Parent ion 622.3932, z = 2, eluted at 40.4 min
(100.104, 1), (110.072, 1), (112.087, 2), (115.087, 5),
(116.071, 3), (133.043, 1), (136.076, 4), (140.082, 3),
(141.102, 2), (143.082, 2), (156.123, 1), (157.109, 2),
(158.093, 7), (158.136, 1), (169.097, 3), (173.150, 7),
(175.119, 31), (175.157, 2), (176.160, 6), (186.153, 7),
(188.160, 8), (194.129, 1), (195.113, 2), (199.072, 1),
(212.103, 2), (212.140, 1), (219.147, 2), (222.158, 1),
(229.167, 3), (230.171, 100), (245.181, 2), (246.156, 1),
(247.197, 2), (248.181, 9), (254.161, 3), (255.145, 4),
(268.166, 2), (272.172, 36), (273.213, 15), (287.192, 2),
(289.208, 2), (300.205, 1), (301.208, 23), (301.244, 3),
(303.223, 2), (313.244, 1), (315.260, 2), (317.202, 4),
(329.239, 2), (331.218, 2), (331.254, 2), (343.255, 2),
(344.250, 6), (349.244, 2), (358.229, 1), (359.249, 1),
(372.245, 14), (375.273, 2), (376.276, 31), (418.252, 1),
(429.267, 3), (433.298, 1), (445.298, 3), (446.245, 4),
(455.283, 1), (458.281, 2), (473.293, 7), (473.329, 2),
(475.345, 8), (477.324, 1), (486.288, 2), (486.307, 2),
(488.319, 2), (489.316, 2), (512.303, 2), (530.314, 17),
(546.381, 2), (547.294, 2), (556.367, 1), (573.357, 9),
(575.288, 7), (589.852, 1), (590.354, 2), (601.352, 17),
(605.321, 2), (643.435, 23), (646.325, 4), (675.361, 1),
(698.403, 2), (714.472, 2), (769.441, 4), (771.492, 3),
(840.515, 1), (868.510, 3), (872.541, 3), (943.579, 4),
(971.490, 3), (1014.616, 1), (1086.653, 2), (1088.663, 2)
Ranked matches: {"(+229.16)-AATGAPAVK(+229.16)": "99%"}
Molecular formula: C50[13C]8H100N12[15N]2O15; Theoretical neutral mass: 1242.7702 Da; Explained intensity: 55%; Measured neutral mass: 1242.772 Da; Residues whose order the peaks leave open: none
Interpreted peaks: whole tag = 230.171, int(PAV) = 268.166, a1 = 273.213, b1 = 301.208, a2 = 344.250, y1-NH3 = 359.249, b2 = 372.245, y1 = 376.276, a3 = 445.298, b3-H2O = 455.283, b3 = 473.293, y2 = 475.345, b4-H2O = 512.303, b4 = 530.314, y3 = 546.381, a5 = 573.357, b5 = 601.352, y4 = 643.435, b6 = 698.403, y5 = 714.472, b7 = 769.441, y6 = 771.492, a8 = 840.515, b8 = 868.510, y7 = 872.541, y8 = 943.579

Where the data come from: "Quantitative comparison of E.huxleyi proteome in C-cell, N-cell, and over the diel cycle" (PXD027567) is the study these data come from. Taxonomy: Emiliania huxleyi. Proteins were cut into peptides with trypsin. The instrument in this experiment was Q Exactive HF; ions were fragmented by HCD.